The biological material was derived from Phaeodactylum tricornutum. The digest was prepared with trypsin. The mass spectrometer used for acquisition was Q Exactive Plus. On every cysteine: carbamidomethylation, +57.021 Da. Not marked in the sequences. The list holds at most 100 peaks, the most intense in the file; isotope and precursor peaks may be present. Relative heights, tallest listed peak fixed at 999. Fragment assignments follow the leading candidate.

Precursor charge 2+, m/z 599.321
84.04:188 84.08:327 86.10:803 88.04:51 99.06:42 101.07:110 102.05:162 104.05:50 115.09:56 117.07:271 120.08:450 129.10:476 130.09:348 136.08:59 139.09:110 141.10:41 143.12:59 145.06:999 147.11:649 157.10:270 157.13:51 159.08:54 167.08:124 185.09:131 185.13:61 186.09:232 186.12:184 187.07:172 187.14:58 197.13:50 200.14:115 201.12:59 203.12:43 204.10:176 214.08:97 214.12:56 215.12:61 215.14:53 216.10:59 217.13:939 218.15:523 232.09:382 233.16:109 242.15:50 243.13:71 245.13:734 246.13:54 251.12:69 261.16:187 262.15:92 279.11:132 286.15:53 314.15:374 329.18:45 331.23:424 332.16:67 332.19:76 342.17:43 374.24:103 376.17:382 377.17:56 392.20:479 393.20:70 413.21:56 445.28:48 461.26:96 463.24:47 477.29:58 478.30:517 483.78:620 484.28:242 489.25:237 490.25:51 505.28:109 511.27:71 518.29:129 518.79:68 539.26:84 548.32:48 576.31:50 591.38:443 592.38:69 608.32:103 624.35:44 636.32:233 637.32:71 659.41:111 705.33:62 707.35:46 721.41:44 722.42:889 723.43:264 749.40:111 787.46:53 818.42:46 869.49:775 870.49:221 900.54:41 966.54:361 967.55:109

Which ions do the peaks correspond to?
84.08 immonium K-NH3, 86.10 immonium L/I, 104.05 immonium M, 117.07 a2, 120.08 immonium F, 129.10 y1-H2O, 130.09 y1-NH3, 145.06 b2, 147.11 y1, 157.10 internal-SP-CO, 157.13 internal-LA-CO, 167.08 internal-SP-H2O, 185.09 internal-SP, 185.13 internal-LA, 200.14 y2-H2O, 201.12 y2-NH3, 204.10 a3, 214.08 b3-H2O, 217.13 internal-PF-CO, 218.15 y2, 232.09 b3, 233.16 internal-LF-CO, 245.13 internal-PF, 246.13 internal-PF M+1, 251.12 internal-FM-CO, 261.16 internal-LF, 279.11 internal-FM, 331.23 y3, 332.19 internal-FLA, 374.24 internal-LFL, 376.17 internal-PFM, 377.17 internal-PFM M+1, 392.20 internal-FML, 393.20 internal-FML M+1, 445.28 internal-LFLA, 478.30 y4, 483.78 y8^2, 484.28 y8^2 M+1, 489.25 internal-PFML, 490.25 internal-PFML M+1, 505.28 internal-MLFL, 518.29 y9-H2O^2, 518.79 y9-H2O^2 M+1, 539.26 internal-FMLF, 591.38 y5, 592.38 y5 M+1, 636.32 internal-PFMLF, 637.32 internal-PFMLF M+1, 722.42 y6, 723.43 y6 M+1, 749.40 internal-PFMLFL, 869.49 y7, 870.49 y7 M+1, 966.54 y8, 967.55 y8 M+1

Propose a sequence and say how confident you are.
SGSPFMLFLAK
Probability correct: 0.99
Probably co-isolated: NVQALEIELQSQLALK, 3+, precursor 599.68. Ions: 214.12 b2, 342.17 b3, 413.21 b4, 659.41 y6, 787.46 y7